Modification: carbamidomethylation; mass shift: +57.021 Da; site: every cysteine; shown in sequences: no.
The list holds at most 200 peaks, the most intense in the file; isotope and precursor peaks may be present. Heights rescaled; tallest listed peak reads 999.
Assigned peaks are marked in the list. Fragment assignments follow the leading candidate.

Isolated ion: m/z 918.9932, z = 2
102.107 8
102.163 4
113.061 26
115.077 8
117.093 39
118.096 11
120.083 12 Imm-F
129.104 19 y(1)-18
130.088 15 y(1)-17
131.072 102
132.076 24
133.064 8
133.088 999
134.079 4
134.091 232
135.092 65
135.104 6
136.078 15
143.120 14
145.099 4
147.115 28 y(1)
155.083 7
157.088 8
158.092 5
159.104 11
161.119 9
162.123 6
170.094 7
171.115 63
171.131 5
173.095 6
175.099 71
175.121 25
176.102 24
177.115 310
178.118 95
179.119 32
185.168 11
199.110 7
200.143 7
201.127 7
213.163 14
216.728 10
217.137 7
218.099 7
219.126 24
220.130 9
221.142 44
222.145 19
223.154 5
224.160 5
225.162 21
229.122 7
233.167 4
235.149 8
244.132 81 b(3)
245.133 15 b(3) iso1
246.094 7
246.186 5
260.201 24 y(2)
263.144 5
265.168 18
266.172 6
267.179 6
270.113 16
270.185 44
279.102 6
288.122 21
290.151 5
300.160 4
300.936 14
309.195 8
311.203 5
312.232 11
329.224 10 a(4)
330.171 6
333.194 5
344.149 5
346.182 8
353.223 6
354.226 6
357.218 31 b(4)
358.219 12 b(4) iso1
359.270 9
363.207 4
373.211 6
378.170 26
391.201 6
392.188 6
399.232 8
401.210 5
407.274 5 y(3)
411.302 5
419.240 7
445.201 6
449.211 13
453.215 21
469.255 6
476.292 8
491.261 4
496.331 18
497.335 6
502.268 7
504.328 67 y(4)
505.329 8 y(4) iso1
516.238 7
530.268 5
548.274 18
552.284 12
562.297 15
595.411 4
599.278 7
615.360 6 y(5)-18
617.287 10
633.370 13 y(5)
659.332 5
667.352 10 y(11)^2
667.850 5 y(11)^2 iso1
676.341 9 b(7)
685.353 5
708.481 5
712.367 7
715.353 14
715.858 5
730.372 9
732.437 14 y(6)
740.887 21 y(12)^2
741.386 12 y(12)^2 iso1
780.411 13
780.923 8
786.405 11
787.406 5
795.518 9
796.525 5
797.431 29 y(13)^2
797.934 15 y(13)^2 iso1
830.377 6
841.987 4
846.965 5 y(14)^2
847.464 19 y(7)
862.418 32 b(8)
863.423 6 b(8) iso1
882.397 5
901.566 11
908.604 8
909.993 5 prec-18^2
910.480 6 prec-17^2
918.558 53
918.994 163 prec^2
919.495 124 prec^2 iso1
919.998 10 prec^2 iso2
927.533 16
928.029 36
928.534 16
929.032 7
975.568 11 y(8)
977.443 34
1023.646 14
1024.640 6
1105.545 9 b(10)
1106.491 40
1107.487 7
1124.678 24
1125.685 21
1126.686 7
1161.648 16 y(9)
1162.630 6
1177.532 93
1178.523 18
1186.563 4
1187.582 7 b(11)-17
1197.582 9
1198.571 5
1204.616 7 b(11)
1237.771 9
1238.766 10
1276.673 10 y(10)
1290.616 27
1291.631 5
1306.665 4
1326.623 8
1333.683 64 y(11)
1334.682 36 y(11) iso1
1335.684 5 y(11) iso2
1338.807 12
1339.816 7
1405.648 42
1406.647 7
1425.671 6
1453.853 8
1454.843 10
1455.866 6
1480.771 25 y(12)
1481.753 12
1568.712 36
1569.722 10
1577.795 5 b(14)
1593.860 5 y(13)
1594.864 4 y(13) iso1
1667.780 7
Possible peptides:
* SGVLFGDWKDVEPFLK (secure)
Mods: none; Calculated mass: 1835.9458 Da; Mass error: +14.2 ppm; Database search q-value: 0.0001; Protein match: 2,3,4,5-tetrahydropyridine-2,6-dicarboxylate N-acetyltransferase (dapD, A0AAW9JUV0); Precursor neutral mass: 1835.972 Da; Residues whose order the peaks leave open: S1-G2

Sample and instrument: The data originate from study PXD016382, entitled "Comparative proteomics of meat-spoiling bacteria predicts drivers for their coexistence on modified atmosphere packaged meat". The sample: material: bacterial cells; medium: meat simulation medium; time: exponential growth phase. The proteins underwent trypsin digestion. Note that the data were acquired on Q Exactive HF-X with HCD fragmentation.